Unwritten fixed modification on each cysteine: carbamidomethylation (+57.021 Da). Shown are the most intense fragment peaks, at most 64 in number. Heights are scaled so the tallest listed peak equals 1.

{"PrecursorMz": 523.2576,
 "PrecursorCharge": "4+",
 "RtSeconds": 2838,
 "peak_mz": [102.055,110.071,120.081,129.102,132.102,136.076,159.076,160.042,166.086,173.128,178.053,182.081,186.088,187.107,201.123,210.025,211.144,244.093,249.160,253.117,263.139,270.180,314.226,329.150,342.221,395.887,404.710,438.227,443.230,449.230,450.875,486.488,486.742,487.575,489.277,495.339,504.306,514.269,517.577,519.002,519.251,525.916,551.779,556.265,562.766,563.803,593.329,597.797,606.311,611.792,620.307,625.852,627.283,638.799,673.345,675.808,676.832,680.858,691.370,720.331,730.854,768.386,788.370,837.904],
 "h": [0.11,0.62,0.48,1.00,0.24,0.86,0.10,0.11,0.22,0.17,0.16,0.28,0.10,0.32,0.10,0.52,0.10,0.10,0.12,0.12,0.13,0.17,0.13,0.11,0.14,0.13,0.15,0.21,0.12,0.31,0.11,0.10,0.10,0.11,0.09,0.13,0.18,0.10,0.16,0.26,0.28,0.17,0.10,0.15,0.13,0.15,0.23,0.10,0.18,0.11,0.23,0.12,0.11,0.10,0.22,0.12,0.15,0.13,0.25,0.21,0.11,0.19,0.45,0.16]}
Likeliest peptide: KGETVN[Deamidated]DCHAEIISRRGF - 0.90
Modifications: deamidation on N6; Theoretical neutral mass: 2089.0011 Da; Mass error: +0.1 ppm; Bond coverage: 7 of 17; Protein match: Double-stranded RNA-specific adenosine deaminase (ADAR, P55265); Residues: 902-919; Taxon: Homo sapiens; Observed mass: 2089.001 Da; Stretches of unproven order: K1-T4, H9-A10, E11-G17
Ions assigned:
110.071 Imm-H
120.081 Imm-F
788.370 y(13) 2+
449.230 y(11) 3+
519.251 precursor-NH3 4+ isotope
519.002 precursor-NH3 4+
593.329 y(10) 2+
673.345 y(11) 2+
166.086 y(1)
525.916 y(13) 3+
837.904 y(14) 2+
395.887 y(10) 3+
730.854 y(12) 2+
102.055 Imm-E
487.575 y(12) 3+
489.277 y(8) 2+

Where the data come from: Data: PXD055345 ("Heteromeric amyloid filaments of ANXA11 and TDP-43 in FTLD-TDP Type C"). The material is from Homo sapiens. Sample conditions: material: prefrontal cortex, sarkosyl-insoluble filament extract; clinical group: FTLD-TDP type C; extract: sarkosyl-insoluble, chymotrypsin digest; fraction: 2. Digestion was done with chymotrypsin. Mass spectrometer Q Exactive Plus, fragmentation HCD.